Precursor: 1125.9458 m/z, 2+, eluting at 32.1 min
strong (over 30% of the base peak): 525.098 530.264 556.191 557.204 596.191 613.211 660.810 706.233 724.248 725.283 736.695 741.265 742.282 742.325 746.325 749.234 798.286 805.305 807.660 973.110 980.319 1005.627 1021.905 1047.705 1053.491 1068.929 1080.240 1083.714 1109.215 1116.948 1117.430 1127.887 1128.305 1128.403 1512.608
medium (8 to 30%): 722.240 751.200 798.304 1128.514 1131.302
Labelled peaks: 1117.430 is precursor-NH3²⁺; 530.264 is y4; 1116.948 is precursor-H2O²⁺; 613.211 is b6; 1068.929 is y18²⁺; 556.191 is b5; 596.191 is b6-NH3; 724.248 is b7-NH3; 746.325 is y6; 741.265 is b7; 798.304 is b8
Call: NPDNDGQGPWC[+57.0215]YTTDPEER
Conf.: probable, 90%
Modifications: carbamidomethylation on C11 | Molecular formula: C93H131N27O37S | Precursor error: -6.6 ppm | Intensity explained: 29% | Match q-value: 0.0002 | Measured neutral mass: 2249.877 Da | Residues whose order the peaks leave open: P2-D5, P9-T13, T14-D15, P16-R19

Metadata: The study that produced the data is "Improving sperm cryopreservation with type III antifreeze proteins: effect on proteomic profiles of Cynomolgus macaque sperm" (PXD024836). Digestion: trypsin. Note that the instrument was timsTOF Pro.